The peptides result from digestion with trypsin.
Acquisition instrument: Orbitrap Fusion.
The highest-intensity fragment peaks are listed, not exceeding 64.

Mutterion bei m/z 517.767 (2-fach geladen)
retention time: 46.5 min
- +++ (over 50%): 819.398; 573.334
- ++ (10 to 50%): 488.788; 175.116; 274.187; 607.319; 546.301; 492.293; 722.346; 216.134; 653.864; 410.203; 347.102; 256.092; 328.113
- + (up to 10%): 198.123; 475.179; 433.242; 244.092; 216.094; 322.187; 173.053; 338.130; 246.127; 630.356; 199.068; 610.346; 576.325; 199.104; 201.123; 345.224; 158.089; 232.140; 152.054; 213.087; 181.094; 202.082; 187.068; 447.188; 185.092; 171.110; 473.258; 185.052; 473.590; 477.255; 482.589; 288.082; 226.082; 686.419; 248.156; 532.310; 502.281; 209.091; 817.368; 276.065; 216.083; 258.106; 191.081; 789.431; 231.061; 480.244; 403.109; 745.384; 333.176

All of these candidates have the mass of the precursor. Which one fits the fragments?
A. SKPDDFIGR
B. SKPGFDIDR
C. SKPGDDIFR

Option: A; peptide: SKPDDFIGR.

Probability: 99%
Interpreted peaks: 232.140 = y2 +GR | 345.224 = y3 +I | 492.293 = y4 +F | 607.319 = y5 +D | 722.346 = y6 +D | 819.398 = y7 +P | 410.203 = y7^2+ | 216.134 = b2 +SK | 198.123 = b2-H2O | 199.104 = b2-NH3 | 328.113 = PDD internal | 475.179 = PDDF internal
Probably mixed in: GDDDLGADVR, 2+, precursor 516.73. Ions: 274.187 = y2 | 288.082 = b3 | 403.109 = b4 | 630.356 = y6 | 745.384 = y7